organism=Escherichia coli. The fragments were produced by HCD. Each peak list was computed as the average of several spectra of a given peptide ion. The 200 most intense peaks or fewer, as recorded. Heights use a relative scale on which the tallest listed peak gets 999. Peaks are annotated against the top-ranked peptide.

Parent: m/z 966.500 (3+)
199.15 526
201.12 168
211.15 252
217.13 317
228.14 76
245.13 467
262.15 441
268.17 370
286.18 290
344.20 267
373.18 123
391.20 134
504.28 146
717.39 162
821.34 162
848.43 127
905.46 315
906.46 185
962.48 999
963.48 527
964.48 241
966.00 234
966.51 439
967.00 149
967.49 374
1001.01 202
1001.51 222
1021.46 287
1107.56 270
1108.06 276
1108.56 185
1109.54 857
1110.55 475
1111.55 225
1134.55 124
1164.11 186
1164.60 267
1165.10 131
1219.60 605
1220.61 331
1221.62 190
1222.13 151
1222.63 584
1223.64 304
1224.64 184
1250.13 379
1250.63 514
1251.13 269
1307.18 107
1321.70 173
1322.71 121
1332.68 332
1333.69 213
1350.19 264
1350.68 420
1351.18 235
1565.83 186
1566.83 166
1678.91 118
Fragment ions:
mz,ion
199.15,b2
201.12,internal SI
211.15,internal LP
228.14,internal IN
245.13,y2-17
262.15,y2
268.17,b3-18
286.18,b3
344.20,internal PFV
373.18,internal SIGD
391.20,y3
504.28,y4
717.39,y6
848.43,y7
905.46,y8
906.46,y8 isotope
962.48,y9
963.48,y9 isotope
964.48,y9 2nd isotope
966.51,parent(3+)
1001.01,y18(2+)
1001.51,y18(2+) isotope
1107.56,y20(2+)
1108.06,y20(2+) isotope
1108.56,y20(2+) 2nd isotope
1109.54,y10
1110.55,y10 isotope
1111.55,y10 2nd isotope
1164.11,y21(2+)
1164.60,y21(2+) isotope
1165.10,y21(2+) 2nd isotope
1219.60,b12
1220.61,b12 isotope
1221.62,b12 2nd isotope
1222.63,y11
1223.64,y11 isotope
1224.64,y11 2nd isotope
1250.13,y23(2+)
1250.63,y23(2+) isotope
1251.13,y23(2+) 2nd isotope
1321.70,y12
1322.71,y12 isotope
1332.68,b13
1333.69,b13 isotope
1350.19,y25(2+)
1350.68,y25(2+) isotope
1351.18,y25(2+) 2nd isotope
1565.83,y14
1566.83,y14 isotope
1678.91,y15
Likeliest peptide: VVSIGDINVANDLPFVLFGGMNVLESR with a sodium ion in place of a proton (+21.982 Da) (unlocalised) 99%
From protein: 2-dehydro-3-deoxyphosphooctonate aldolase (kdsA, P0A715) | Location: 5-31 | Organism: Escherichia coli